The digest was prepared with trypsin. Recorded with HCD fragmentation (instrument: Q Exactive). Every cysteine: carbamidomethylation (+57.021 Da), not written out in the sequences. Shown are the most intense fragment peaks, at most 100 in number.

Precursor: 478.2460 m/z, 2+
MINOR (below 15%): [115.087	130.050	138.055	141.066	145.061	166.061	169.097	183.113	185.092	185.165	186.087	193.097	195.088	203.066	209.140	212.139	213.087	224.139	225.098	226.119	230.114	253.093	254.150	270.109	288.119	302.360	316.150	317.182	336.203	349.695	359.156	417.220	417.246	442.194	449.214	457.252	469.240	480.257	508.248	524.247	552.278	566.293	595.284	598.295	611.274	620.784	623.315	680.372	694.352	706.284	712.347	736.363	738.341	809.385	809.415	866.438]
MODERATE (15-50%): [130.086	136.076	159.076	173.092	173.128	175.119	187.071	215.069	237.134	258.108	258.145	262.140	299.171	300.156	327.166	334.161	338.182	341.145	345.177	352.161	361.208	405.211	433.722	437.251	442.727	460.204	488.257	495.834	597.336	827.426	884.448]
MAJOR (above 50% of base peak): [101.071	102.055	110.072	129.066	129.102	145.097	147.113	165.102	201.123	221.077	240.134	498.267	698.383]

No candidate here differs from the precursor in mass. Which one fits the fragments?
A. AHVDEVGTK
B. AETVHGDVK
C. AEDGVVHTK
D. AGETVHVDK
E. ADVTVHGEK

Option D, AGETVHVDK.

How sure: 99%
Assigned peaks:
110.072 imm(H)
698.383 y6
498.267 y4
129.102 y1-18
129.066 b2
147.113 y1
102.055 imm(E)
101.071 a2
201.123 int(TV)
884.448 y8
597.336 y5
262.140 y2
130.086 y1-17
237.134 int(VH)
442.727 y8^2
187.071 int(GE)
361.208 y3
405.211 y7-18^2
827.426 y7
258.108 b3
338.182 int(TVH)
173.128 int(TV-28)
159.076 int(GE-28)
433.722 y8-18^2
352.161 int(HVD)
341.145 b4-18
437.251 int(TVHV)
299.171 y5^2
359.156 b4
349.695 y6^2
288.119 int(GET)
595.284 b6
809.415 y7-18
209.140 int(VH-28)
866.438 y8-18
469.240 prec-18^2
270.109 int(GET-18)
809.385 b8
480.257 y4-18
230.114 a3
336.203 int(VHV)
183.113 int(TV-18)
680.372 y6-18
694.352 b7